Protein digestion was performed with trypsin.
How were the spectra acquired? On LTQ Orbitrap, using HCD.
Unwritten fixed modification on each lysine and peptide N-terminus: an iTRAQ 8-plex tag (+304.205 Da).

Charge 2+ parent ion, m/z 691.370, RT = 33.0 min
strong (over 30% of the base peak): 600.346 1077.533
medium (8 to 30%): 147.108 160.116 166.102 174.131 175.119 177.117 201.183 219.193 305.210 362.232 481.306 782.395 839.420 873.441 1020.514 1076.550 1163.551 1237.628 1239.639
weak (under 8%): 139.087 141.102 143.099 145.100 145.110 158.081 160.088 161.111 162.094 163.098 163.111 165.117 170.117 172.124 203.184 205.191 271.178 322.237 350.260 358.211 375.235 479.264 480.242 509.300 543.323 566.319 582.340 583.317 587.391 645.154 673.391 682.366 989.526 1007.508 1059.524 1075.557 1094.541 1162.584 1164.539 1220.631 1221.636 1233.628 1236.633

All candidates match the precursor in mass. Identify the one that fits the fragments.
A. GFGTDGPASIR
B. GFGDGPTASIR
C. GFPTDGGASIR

Candidate A.

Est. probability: 99%
Interpreted peaks: 175.119: y1, 375.235: y3, 543.323: y5, 600.346: y6, 873.441: y9, 1020.514: y10, 362.232: b1, 509.300: b2, 566.319: b3, 782.395: b5, 839.420: b6, 1007.508: b8, 1094.541: b9, 271.178: y2-NH3, 358.211: y3-NH3, 582.340: y6-H2O, 583.317: y6-NH3, 481.306: a2, 682.366: parent-H2O++, 305.210: whole tag